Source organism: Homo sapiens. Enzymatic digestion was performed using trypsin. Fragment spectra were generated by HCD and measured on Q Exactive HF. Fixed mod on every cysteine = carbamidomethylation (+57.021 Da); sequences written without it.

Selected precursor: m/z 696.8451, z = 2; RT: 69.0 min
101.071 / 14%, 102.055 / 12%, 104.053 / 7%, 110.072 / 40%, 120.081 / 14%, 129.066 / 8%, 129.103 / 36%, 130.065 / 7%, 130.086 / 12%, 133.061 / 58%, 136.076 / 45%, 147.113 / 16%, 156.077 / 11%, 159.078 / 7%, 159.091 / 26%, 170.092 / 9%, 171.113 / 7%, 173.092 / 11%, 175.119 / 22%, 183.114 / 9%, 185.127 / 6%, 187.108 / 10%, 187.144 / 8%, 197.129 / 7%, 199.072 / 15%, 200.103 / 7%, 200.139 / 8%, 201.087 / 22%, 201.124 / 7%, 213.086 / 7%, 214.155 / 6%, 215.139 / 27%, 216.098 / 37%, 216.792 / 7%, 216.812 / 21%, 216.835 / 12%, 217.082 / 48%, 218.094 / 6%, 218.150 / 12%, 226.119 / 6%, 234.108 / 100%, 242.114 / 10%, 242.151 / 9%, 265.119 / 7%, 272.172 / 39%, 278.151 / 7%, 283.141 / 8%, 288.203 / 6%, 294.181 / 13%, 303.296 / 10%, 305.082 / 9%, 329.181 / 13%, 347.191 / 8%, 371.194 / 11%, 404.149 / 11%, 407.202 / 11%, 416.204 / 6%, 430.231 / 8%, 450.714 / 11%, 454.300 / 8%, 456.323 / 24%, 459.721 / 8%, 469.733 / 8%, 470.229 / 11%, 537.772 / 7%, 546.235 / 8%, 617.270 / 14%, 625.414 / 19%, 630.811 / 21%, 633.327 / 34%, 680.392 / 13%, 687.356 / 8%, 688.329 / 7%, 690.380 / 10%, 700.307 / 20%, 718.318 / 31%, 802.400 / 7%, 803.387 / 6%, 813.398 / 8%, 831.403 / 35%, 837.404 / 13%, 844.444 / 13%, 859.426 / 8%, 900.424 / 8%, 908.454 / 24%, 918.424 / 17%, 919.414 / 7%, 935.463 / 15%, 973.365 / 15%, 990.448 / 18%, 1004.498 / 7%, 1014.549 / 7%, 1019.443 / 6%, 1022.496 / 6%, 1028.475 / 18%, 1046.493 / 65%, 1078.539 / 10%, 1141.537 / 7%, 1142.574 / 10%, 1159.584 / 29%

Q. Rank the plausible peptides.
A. KACADATLSQITN
Probability: 0.99

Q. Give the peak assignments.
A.
  101.071 imm. Q
  133.061 y1
  183.114 b2-NH3
  200.139 b2
  216.098 y2-H2O
  217.082 y2-NH3
  234.108 y2
  329.181 y3-H2O
  347.191 y3
  407.202 b8-H2O++
  416.204 b8++
  430.231 int. TLSQ
  450.714 b9-H2O++
  459.721 b9++
  546.235 b5
  617.270 b6
  630.811 b12++
  688.329 precursor-NH3++
  700.307 b7-H2O
  718.318 b7
  813.398 b8-H2O
  831.403 b8
  900.424 b9-H2O
  918.424 b9
  1028.475 b10-H2O
  1046.493 b10
  1159.584 b11